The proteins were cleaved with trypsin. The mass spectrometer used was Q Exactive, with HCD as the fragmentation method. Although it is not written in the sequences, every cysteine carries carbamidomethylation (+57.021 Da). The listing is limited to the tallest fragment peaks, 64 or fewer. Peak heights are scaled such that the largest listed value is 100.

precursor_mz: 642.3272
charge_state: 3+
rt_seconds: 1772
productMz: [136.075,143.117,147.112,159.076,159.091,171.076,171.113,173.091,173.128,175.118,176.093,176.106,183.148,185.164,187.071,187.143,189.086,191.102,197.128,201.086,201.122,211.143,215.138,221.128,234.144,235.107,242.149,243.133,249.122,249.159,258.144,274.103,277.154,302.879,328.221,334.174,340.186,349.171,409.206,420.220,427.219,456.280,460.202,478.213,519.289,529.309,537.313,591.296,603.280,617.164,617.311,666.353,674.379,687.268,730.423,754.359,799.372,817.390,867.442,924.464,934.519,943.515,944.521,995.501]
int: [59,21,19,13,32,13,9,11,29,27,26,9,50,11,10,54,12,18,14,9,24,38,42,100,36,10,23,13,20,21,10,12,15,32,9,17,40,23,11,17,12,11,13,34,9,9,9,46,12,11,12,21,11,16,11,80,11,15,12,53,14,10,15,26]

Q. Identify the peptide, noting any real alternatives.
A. TLLQGSGCLAGIYLEDSK (prob. 99%)

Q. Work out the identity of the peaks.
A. 147.112 y1; 234.144 y2; 349.171 y3; 478.213 y4; 591.296 y5; 754.359 y6; 867.442 y7; 924.464 y8; 995.501 y9; 799.372 y15++; 215.138 b2; 328.221 b3; 456.280 b4; 817.390 b8; 460.202 y4-H2O; 197.128 b2-H2O; 187.143 a2; 242.149 internal LAG; 334.174 internal GIY; 136.075 imm. Y

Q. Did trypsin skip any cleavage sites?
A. Missed sites: 0.

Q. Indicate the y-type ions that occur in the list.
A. y1, y2, y3, y4, y5, y6, y7, y8, y9 and y15.